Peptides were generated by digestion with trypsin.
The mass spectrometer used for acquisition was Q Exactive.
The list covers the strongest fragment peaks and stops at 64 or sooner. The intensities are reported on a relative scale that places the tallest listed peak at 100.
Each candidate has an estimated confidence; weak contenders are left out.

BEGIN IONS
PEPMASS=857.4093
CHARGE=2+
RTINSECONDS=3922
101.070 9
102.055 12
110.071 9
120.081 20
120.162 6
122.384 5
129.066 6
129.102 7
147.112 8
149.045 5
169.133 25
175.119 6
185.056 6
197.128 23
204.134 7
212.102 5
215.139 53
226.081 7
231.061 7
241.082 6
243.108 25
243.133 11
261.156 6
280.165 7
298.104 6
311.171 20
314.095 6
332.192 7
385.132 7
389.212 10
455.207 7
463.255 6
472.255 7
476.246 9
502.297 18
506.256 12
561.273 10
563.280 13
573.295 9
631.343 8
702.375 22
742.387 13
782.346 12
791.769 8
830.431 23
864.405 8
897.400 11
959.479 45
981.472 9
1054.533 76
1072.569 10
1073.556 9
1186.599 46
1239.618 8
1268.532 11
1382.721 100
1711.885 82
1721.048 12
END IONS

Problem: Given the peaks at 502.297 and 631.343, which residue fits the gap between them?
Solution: Spacing 129.046 -> glutamate (E), residue mass 129.043.

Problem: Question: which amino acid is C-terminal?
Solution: Lysine, symbol K.

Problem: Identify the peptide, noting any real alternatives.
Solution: DDTPVNLEQAENQLK (prob. 0.90)

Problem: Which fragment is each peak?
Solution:
y1: 147.112
y4: 502.297
y5: 631.343
y6: 702.375
y7: 830.431
y8: 959.479
y10: 1186.599
y12: 1382.721
y13++: 742.387
b2: 231.061
y1-H2O: 129.102
b3-H2O: 314.095
int. PV-CO: 169.133
int. PV: 197.128
int. LE-CO: 215.139
int. NQ: 243.108
int. LE: 243.133
int. PVN: 311.171
imm Q: 101.070
imm E: 102.055

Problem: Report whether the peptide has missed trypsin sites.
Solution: No.

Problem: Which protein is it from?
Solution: Spectrin beta chain (beta-Spec, Q00963), residues 1195 to 1209 (other genes whose proteins hold it: 1).

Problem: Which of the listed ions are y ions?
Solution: y1, y4, y5, y6, y7, y8, y10, y12 and y13.

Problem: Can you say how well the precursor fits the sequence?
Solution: m/z (calc) = 857.4181; error = -10.3 ppm.